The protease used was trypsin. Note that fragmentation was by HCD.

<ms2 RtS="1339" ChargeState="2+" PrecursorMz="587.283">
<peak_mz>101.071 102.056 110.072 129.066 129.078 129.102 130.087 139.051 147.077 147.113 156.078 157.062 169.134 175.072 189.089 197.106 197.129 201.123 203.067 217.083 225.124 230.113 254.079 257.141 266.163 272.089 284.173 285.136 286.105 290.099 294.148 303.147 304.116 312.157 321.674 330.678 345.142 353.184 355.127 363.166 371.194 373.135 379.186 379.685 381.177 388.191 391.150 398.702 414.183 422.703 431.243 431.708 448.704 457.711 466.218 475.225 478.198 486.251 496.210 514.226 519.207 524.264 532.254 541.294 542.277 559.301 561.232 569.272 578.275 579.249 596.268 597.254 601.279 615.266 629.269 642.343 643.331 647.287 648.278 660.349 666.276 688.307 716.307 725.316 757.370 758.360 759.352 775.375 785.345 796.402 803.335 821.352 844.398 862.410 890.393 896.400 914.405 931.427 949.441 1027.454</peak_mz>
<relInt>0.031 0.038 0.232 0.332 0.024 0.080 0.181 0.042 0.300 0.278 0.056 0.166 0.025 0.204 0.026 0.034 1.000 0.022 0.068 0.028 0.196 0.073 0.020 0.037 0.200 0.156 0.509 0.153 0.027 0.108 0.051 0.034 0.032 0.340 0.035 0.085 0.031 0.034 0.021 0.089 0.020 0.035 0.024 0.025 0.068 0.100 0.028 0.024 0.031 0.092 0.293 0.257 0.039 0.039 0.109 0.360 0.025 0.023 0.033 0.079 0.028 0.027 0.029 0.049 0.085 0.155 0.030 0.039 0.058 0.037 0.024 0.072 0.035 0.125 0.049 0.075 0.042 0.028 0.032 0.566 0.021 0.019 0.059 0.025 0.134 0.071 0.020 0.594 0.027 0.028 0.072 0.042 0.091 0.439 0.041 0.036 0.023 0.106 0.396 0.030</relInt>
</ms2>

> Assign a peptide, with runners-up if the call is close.
(pyro)-QISSDTQFHK, probability 0.99

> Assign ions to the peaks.
101.071 (imm(Q)); 110.072 (imm(H)); 129.102 (y1-H2O); 130.087 (y1-NH3); 147.077 (int. SS-CO); 147.113 (y1); 157.062 (int. SS-H2O); 175.072 (int. SS); 189.089 (int. DT-CO); 197.129 (a2); 201.123 (int. IS); 203.067 (int. SD); 217.083 (int. DT); 225.124 (b2); 230.113 (int. TQ); 257.141 (int. FH-CO); 266.163 (y2-H2O); 272.089 (int. SSD-H2O); 284.173 (y2); 285.136 (int. FH); 286.105 (int. SDT-H2O); 290.099 (int. SSD); 294.148 (b3-H2O); 304.116 (int. SDT); 312.157 (b3); 321.674 (y5-H2O 2+); 330.678 (y5 2+); 345.142 (int. DTQ); 379.186 (y6-H2O 2+); 381.177 (b4-H2O); 388.191 (y6 2+); 391.150 (int. SSDT); 422.703 (y7-H2O 2+); 431.243 (y3); 431.708 (y7 2+); 466.218 (y8-H2O 2+); 475.225 (y8 2+); 496.210 (b5-H2O); 514.226 (b9 2+); 541.294 (y4-H2O); 542.277 (y4-NH3); 559.301 (y4); 578.275 (precursor-H2O 2+); 597.254 (b6-H2O); 615.266 (b6); 642.343 (y5-H2O); 660.349 (y5); 725.316 (b7-H2O); 757.370 (y6-H2O); 775.375 (y6); 844.398 (y7-H2O); 862.410 (y7); 890.393 (b8); 931.427 (y8-H2O); 949.441 (y8); 1027.454 (b9)

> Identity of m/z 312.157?
At m/z 312.157: b3, corresponding to the first 3 residues (QIS), charge 1+.